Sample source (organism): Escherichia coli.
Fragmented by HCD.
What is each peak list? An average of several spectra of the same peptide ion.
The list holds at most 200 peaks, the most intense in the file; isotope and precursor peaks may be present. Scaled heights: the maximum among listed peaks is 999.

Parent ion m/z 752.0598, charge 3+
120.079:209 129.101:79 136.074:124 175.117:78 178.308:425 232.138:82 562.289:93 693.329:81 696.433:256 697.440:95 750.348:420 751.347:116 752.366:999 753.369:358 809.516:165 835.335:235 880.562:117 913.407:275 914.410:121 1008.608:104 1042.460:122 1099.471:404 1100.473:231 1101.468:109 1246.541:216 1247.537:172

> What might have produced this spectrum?
KQLIAAALAQFGEYGMNATTR
ID confidence: 99%

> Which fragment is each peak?
* 120.08 = b2-H2O++
* 136.07 = imm. Y
* 175.12 = y1
* 562.29 = y5
* 693.33 = y6
* 696.43 = b7
* 697.44 = b7 13C
* 750.35 = y7
* 751.35 = y7 13C
* 809.52 = b8
* 913.41 = y8
* 914.41 = y8 13C
* 1008.61 = b10
* 1042.46 = y9
* 1099.47 = y10
* 1100.47 = y10 13C
* 1101.47 = y10 13C2
* 1246.54 = y11
* 1247.54 = y11 13C

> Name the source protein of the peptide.
HTH-type transcriptional dual regulator CecR (cecR, P0ACU0), residues 15 to 35.